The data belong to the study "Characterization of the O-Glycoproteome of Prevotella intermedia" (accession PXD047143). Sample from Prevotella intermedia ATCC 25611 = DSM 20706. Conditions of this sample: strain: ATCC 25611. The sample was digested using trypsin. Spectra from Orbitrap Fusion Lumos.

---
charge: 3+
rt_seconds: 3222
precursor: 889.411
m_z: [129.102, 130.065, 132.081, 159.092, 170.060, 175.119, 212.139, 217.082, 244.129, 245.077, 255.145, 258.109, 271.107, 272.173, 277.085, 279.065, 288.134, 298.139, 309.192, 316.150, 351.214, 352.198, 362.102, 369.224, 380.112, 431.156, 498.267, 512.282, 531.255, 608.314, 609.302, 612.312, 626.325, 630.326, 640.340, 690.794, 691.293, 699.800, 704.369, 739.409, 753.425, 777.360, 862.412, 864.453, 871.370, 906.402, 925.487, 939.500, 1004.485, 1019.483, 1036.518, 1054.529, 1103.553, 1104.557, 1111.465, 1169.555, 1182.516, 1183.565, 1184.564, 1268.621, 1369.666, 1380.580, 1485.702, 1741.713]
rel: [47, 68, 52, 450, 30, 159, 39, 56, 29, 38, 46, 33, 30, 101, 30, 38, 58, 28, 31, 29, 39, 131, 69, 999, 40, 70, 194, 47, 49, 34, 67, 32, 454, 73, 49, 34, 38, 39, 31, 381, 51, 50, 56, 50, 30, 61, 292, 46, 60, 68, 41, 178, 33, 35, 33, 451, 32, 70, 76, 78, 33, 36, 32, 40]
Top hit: WTDKVM[Oxidation]ELM[Dioxidation]DTVDEWIQEPPR
Confidence in the match: good, 90%
Mods: oxidation on M6 and dioxidation on M9
Calculated monoisotopic mass: 2665.2040 Da
Share of listed intensity explained: 84%
Backbone bonds with an ion: 18 of 20
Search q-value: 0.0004
From protein: Elongation factor Tu (tuf, A0A2A6EK37)
Residues: 186-206
Taxon: Prevotella intermedia
Measured neutral mass: 2665.211 Da
Peak annotations:
Imm-W	159.092
y(1)	175.119
internal TD	217.082
internal DK	244.129
internal DE	245.077
y(2)-NH3	255.145
internal QE	258.109
y(2)	272.173
internal M[Oxidation]E	277.085
internal M[Dioxidation]D	279.065
b(2)	288.134
internal DTV-H2O	298.139
internal DTV	316.150
y(3)-H2O	351.214
y(3)-NH3	352.198
internal M[Dioxidation]DT-H2O	362.102
y(3)	369.224
internal M[Dioxidation]DT	380.112
internal DEW	431.156
y(4)	498.267
b(4)	531.255
y(5)-H2O	608.314
y(5)-NH3	609.302
b(5)-H2O	612.312
y(5)	626.325
b(5)	630.326
b(11)-H2O²⁺	690.794
b(11)-H2O²⁺ isotope	691.293
b(11)²⁺	699.800
y(6)	739.409
b(6)	777.360
b(14)²⁺	871.370
b(7)	906.402
y(7)	925.487
b(8)	1019.483
y(8)-H2O	1036.518
y(8)	1054.529
y(9)	1169.555
b(9)	1182.516
y(10)	1268.621
y(11)	1369.666
b(11)-H2O	1380.580
b(14)	1741.713